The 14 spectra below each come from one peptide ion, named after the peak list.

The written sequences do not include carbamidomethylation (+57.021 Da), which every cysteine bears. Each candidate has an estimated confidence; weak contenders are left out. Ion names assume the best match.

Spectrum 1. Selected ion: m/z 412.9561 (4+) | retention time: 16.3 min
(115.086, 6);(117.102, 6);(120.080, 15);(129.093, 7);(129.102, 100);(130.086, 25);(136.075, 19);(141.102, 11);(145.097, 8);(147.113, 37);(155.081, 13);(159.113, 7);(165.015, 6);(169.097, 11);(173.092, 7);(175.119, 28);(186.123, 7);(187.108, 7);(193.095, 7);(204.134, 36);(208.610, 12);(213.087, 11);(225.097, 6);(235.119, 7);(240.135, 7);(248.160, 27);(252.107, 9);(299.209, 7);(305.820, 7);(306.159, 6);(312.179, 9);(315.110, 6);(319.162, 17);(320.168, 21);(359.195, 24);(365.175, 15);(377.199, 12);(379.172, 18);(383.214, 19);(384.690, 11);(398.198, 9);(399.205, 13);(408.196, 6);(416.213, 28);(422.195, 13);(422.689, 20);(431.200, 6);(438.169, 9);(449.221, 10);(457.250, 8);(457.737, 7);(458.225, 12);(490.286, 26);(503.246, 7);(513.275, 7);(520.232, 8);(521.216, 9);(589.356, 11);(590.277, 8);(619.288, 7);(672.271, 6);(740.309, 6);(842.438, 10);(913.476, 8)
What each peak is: 129.102 -> y1-H2O | 130.086 -> y1-NH3 | 147.113 -> y1 | 186.123 -> y2-H2O | 187.108 -> y2-NH3 | 204.134 -> y2 | 208.610 -> y4++ | 319.162 -> y3 | 379.172 -> b7-NH3++ | 416.213 -> y4 | 422.195 -> b8-H2O++ | 422.689 -> b8-NH3++ | 431.200 -> b8++ | 503.246 -> y5 | 590.277 -> y6 | 619.288 -> b6-H2O
Assignment: QASNHVHSVVSSPDGK
Probability: 90%
Measured neutral mass: 1647.795 Da; Order taken from the database: Q1-S8

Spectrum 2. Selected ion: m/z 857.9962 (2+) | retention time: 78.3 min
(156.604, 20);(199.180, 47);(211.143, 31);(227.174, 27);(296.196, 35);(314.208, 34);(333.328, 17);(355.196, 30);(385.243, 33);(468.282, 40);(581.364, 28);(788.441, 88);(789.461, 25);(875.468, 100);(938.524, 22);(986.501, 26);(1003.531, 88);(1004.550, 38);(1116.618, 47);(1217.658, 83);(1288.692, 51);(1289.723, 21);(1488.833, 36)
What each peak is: 199.180 -> a2 | 211.143 -> PL internal | 227.174 -> b2 | 296.196 -> b3-H2O | 314.208 -> b3 | 355.196 -> SPLG internal | 385.243 -> ISLA internal | 581.364 -> b6-H2O | 788.441 -> y7 | 875.468 -> y8 | 986.501 -> y9-NH3 | 1003.531 -> y9 | 1116.618 -> y10 | 1217.658 -> y11 | 1288.692 -> y12 | 1488.833 -> y14
Assignment: IISLATIQSPLGAQFR
Probability: 99%
Measured neutral mass: 1713.978 Da; Order taken from the database: P10-R16

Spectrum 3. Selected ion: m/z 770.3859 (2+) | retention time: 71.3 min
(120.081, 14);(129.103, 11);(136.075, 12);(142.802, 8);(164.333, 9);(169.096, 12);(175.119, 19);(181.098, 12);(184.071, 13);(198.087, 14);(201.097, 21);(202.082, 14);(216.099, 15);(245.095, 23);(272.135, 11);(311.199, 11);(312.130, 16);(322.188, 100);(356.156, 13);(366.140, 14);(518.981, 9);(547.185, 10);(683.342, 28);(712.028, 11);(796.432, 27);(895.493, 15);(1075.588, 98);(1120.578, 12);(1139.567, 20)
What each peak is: 120.081 -> immonium F | 169.096 -> AP internal | 175.119 -> y1 | 184.071 -> b3-H2O | 198.087 -> SQ-H2O internal | 202.082 -> b3 | 216.099 -> SQ internal | 245.095 -> PM(ox) internal | 312.130 -> b4-H2O | 322.188 -> y2 | 683.342 -> y5 | 796.432 -> y6 | 895.493 -> y7 | 1075.588 -> y9-CH4SO
Assignment: GGSQAPM(ox)VLFVDFR
Probability: 90%
Measured neutral mass: 1538.757 Da; Order taken from the database: G1-S3, Q4-M7, F10-D12

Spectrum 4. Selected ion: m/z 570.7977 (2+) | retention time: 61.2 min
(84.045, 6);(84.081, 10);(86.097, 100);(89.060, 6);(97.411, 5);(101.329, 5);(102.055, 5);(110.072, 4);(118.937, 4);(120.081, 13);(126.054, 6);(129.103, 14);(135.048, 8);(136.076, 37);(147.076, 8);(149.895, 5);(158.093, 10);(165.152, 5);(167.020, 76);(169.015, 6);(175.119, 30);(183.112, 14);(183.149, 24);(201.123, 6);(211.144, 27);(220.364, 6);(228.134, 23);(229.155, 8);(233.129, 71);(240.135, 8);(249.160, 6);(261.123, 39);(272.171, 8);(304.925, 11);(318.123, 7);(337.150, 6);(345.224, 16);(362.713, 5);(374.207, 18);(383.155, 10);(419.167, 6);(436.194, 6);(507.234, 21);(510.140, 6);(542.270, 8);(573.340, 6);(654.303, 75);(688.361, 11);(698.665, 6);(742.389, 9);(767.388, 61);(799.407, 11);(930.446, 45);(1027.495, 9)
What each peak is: 86.097 -> immonium L/I | 120.081 -> immonium F | 136.076 -> immonium Y | 158.093 -> y1-NH3 | 175.119 -> y1 | 183.149 -> a2 | 211.144 -> b2 | 233.129 -> PY-CO internal | 261.123 -> PY internal | 318.123 -> y2-NH3 | 374.207 -> b3 | 419.167 -> y3-NH3 | 436.194 -> y3 | 507.234 -> y4 | 654.303 -> y5 | 767.388 -> y6 | 930.446 -> y7 | 1027.495 -> y8
Assignment: LPYLFATCR
Probability: 99%
Measured neutral mass: 1139.581 Da; Order taken from the database: T7-C8

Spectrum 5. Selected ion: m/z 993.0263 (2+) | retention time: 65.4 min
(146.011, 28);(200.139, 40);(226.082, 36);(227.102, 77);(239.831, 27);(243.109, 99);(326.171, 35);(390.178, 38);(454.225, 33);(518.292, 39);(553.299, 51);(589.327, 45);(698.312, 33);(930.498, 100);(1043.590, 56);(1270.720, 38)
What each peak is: 200.139 -> y2-H2O | 226.082 -> b2-H2O | 518.292 -> y6 | 589.327 -> y7 | 698.312 -> b6-NH3 | 930.498 -> y11 | 1043.590 -> y12 | 1270.720 -> y14
Assignment: ENFPQVQVIGGNIATGAAAK
Probability: 90%
Measured neutral mass: 1984.038 Da; Order taken from the database: E1-V6, Q7-V8, G10-I13, T15-K20

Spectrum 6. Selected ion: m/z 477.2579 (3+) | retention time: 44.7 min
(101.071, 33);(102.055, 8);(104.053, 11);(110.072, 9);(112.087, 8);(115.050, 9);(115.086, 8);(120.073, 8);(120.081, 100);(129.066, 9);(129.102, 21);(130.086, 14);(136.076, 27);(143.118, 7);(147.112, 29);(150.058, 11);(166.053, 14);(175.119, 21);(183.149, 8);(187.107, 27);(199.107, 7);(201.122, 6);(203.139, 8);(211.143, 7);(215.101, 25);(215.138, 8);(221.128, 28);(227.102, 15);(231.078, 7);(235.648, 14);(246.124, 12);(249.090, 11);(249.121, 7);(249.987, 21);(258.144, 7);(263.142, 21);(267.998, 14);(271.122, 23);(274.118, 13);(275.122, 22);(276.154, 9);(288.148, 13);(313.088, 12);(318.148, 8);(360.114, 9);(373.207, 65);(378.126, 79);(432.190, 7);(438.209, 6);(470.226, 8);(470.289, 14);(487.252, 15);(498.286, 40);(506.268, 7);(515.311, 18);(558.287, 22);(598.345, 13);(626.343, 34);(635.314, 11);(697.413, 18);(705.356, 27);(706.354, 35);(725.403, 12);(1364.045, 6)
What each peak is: 101.071 -> immonium Q | 102.055 -> immonium E | 104.053 -> immonium M | 112.087 -> immonium R-NH3 | 120.081 -> immonium F | 129.102 -> y1-H2O | 130.086 -> y1-NH3 | 147.112 -> y1 | 187.107 -> y3++ | 258.144 -> y2-H2O | 271.122 -> b2-NH3 | 276.154 -> y2 | 288.148 -> b2 | 373.207 -> y3 | 470.226 -> y4-NH3 | 470.289 -> a4 | 487.252 -> y4 | 498.286 -> b4 | 558.287 -> y5 | 598.345 -> a5 | 626.343 -> b5 | 705.356 -> y6
Assignment: MRPLQVFANPEK
Probability: 99%
Measured neutral mass: 1428.752 Da; Order taken from the database: M1-R2, P3-L4

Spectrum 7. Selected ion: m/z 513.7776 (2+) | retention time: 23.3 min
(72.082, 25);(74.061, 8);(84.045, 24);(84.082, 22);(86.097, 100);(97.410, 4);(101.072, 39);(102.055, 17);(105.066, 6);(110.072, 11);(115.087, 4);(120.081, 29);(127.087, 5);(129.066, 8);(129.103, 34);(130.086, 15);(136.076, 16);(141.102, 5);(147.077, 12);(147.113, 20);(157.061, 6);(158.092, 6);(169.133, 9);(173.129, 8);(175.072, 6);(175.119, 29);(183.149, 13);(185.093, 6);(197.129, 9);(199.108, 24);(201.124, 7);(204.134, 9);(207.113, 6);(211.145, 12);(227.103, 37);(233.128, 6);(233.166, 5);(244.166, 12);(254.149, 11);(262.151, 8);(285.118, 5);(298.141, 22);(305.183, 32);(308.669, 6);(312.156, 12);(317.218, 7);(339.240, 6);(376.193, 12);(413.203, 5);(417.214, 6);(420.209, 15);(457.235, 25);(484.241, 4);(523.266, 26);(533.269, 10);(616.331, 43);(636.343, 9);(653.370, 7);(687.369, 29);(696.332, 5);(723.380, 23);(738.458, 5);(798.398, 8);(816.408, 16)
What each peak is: 72.082 -> immonium V | 74.061 -> immonium T | 84.045 -> immonium E-H2O | 84.082 -> immonium K-NH3 | 86.097 -> immonium L/I | 102.055 -> immonium E | 129.103 -> y1-H2O | 130.086 -> y1-NH3 | 147.113 -> y1 | 183.149 -> a2 | 204.134 -> y2 | 211.145 -> b2 | 298.141 -> PEA internal | 305.183 -> y3 | 308.669 -> y6++ | 312.156 -> PVD internal | 413.203 -> PVDT internal | 420.209 -> y4 | 457.235 -> y9++ | 616.331 -> y6 | 687.369 -> y7 | 798.398 -> y8-H2O | 816.408 -> y8
Assignment: LPEAPVDTGK
Probability: 99%
Measured neutral mass: 1025.541 Da; Order taken from the database: P5-V6

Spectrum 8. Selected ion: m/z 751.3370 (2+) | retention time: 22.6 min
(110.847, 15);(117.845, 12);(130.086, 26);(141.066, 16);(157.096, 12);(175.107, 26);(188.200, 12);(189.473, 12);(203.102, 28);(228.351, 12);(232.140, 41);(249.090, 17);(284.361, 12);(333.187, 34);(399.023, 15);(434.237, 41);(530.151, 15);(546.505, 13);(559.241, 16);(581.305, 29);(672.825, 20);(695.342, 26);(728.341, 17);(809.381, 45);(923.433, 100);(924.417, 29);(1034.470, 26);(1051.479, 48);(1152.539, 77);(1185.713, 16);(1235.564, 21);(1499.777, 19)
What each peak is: 175.107 -> a2 | 203.102 -> b2 | 232.140 -> y2 | 249.090 -> TM(ox) internal | 333.187 -> y3 | 434.237 -> y4 | 581.305 -> y5 | 695.342 -> y6 | 809.381 -> y7 | 923.433 -> y8 | 1034.470 -> y9-NH3 | 1051.479 -> y9 | 1152.539 -> y10
Assignment: TTM(ox)TQNNNFTTGR
Probability: 99%
Measured neutral mass: 1500.659 Da; Order taken from the database: G12-R13

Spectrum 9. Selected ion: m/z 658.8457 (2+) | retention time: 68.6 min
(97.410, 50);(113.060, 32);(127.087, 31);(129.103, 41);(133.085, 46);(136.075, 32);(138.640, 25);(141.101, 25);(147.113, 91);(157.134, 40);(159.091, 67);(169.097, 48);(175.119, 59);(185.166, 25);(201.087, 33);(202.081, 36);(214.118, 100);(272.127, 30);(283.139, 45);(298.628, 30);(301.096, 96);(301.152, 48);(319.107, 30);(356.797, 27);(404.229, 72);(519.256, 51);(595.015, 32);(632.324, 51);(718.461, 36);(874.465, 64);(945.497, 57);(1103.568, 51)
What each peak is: 129.103 -> y1-H2O | 147.113 -> y1 | 159.091 -> immonium W | 201.087 -> AE internal | 202.081 -> NS internal | 214.118 -> b2 | 283.139 -> b3-H2O | 301.152 -> b3 | 404.229 -> y3 | 519.256 -> y4 | 874.465 -> y7 | 945.497 -> y8 | 1103.568 -> y10
Assignment: VNSAAELIDAWK
Probability: 99%
Measured neutral mass: 1315.677 Da; Order taken from the database: V1-N2, E6-I8, A10-W11

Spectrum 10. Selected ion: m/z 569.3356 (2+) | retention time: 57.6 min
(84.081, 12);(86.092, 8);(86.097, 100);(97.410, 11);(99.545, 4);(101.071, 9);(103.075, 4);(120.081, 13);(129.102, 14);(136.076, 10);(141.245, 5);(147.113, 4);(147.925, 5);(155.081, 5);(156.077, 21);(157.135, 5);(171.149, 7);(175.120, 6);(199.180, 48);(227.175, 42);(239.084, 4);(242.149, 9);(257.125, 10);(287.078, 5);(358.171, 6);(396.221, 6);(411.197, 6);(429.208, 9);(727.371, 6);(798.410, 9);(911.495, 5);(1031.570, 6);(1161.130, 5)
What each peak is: 86.097 -> immonium L/I | 101.071 -> immonium Q | 156.077 -> y1 | 199.180 -> a2 | 227.175 -> b2 | 242.149 -> LQ internal | 257.125 -> y2 | 358.171 -> y3 | 411.197 -> y4-H2O | 429.208 -> y4 | 727.371 -> y7 | 798.410 -> y8 | 911.495 -> y9
Assignment: LLLAGLQATTH
Probability: 99%
Measured neutral mass: 1136.657 Da; Order taken from the database: G5-Q7

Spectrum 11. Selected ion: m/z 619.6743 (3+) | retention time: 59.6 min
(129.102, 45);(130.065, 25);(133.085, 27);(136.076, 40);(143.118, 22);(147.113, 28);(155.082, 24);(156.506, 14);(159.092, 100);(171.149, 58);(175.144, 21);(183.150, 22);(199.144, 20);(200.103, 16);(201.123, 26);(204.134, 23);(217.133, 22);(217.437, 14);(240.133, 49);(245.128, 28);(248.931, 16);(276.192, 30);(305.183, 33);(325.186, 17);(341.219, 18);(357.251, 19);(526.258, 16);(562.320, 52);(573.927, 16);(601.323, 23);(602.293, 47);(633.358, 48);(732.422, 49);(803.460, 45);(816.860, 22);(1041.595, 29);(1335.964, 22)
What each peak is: 129.102 -> y1-H2O | 147.113 -> y1 | 204.134 -> y2 | 305.183 -> y3 | 341.219 -> VAGL internal | 562.320 -> y6 | 633.358 -> y7 | 732.422 -> y8 | 803.460 -> y9
Assignment: GTSGPIVTNNLAVAGLSTGK
Probability: 90%
Measured neutral mass: 1856.001 Da; Order taken from the database: G1-L11, G15-S17

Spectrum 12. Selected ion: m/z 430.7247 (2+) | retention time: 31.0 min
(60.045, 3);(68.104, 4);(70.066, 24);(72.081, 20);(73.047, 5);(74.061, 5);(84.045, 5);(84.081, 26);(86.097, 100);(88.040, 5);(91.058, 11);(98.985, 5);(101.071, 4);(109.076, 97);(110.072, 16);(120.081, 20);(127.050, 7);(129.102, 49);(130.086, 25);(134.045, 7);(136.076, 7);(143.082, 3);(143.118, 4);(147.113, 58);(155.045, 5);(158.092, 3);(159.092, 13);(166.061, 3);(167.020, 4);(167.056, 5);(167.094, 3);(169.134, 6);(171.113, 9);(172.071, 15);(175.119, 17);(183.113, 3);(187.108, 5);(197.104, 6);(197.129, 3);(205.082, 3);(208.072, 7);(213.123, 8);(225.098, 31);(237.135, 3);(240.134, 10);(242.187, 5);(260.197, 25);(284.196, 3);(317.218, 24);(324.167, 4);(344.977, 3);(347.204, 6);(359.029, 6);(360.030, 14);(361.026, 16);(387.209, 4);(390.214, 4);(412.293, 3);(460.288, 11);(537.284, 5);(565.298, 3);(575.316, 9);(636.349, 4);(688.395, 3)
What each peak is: 60.045 -> a1 | 72.081 -> immonium V | 84.081 -> immonium K-NH3 | 110.072 -> immonium H | 120.081 -> immonium F | 129.102 -> y1-H2O | 130.086 -> y1-NH3 | 147.113 -> y1 | 159.092 -> immonium W | 197.104 -> a2 | 225.098 -> b2 | 324.167 -> b3 | 387.209 -> y6++ | 390.214 -> y3 | 537.284 -> y4 | 636.349 -> y5
Assignment: SHVFGWK
Probability: 99%
Measured neutral mass: 859.435 Da; Order taken from the database: G5-W6

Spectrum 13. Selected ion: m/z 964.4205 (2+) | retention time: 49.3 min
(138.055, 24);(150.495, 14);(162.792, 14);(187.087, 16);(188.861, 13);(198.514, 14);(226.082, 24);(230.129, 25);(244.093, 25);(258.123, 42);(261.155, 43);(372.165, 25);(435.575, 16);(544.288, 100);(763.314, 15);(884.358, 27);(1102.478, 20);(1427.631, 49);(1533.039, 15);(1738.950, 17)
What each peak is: 226.082 -> NE-H2O internal | 230.129 -> a2 | 244.093 -> NE internal | 258.123 -> b2 | 261.155 -> y3 | 372.165 -> b3 | 544.288 -> y5 | 1102.478 -> y10 | 1427.631 -> y14
Assignment: AWNEPGGNSNNQDPWGGK
Probability: 90%
Measured neutral mass: 1926.826 Da; Order taken from the database: A1-W2, P5-N8, S9-D13, P14-W15, G16-K18

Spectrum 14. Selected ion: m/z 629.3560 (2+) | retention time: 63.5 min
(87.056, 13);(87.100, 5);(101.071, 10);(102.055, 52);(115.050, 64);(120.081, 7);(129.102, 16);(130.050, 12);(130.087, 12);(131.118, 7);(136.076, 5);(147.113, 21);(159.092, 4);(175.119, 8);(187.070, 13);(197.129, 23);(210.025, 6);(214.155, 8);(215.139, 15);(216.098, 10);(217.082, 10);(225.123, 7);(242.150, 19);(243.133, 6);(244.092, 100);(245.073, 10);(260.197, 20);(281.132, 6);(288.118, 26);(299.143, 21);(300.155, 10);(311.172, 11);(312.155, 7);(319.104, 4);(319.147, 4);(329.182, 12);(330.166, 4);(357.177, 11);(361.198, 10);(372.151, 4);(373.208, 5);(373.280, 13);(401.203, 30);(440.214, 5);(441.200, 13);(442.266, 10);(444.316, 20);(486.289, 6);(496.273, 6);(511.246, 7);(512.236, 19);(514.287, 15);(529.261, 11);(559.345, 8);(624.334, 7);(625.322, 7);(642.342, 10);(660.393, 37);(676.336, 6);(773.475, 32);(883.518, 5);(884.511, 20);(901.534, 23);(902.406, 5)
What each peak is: 87.056 -> a2 | 101.071 -> immonium Q | 102.055 -> immonium E | 115.050 -> b2 | 129.102 -> y1-H2O | 130.087 -> y1-NH3 | 147.113 -> y1 | 187.070 -> GE internal | 197.129 -> IT-H2O internal | 214.155 -> IQ-CO internal | 215.139 -> IT internal | 216.098 -> a3 | 217.082 -> TD internal | 225.123 -> EI-H2O internal | 242.150 -> IQ internal | 243.133 -> EI internal | 244.092 -> b3 | 260.197 -> y2 | 288.118 -> TDA internal | 300.155 -> GEI internal | 312.155 -> ITD-H2O internal | 329.182 -> a4 | 330.166 -> ITD internal | 357.177 -> b4 | 373.280 -> y3 | 401.203 -> ITDA internal | 442.266 -> y8-H2O++ | 444.316 -> y4 | 559.345 -> y5 | 660.393 -> y6 | 773.475 -> y7 | 883.518 -> y8-H2O | 884.511 -> y8-NH3 | 901.534 -> y8
Assignment: GGEIQITDALLK
Probability: 99%
Measured neutral mass: 1256.697 Da; Order taken from the database: none

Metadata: Protease used: trypsin. Fragmentation by HCD; spectra measured on Q Exactive.